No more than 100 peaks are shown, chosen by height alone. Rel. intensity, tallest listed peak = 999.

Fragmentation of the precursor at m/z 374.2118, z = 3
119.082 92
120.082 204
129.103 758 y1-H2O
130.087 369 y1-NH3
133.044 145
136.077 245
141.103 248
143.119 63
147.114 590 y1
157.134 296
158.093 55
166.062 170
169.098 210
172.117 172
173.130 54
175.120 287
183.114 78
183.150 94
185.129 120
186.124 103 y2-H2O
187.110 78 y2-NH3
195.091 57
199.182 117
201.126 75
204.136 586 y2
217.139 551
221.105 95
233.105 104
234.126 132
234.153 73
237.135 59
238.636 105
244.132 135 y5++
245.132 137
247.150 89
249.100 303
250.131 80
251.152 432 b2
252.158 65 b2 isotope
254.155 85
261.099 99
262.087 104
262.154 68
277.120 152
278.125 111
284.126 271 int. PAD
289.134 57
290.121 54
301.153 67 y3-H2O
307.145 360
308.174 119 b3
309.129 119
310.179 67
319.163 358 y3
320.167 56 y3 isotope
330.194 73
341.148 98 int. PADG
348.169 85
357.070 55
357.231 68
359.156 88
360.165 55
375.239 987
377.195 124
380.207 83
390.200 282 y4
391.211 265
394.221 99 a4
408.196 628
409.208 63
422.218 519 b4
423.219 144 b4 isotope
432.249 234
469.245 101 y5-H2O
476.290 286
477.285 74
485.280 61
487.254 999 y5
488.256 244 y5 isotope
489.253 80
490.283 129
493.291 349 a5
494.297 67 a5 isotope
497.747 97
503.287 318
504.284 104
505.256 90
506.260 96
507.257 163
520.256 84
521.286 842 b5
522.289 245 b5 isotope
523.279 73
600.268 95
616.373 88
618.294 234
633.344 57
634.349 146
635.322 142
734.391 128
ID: IHGNVLPADGK [0.99]
Chemical formula: C49H81N15O15
Calculated monoisotopic mass: 1119.6037 Da
Precursor mass error: +8.8 ppm
Explained intensity: 42%
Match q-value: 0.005
Protein: Mitochondrial aldehyde dehydrogenase (733015, Q1HPM7)
Observed mass: 1119.614 Da
Residues whose order the peaks leave open: I1-H2

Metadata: The sample analysed here came from Bombyx mori. Conditions of this sample: material: whole animal; time: egg, freshly laid (white); stage: egg. Digest: trypsin. Which instrument and fragmentation? Orbitrap Exploris 480 and HCD.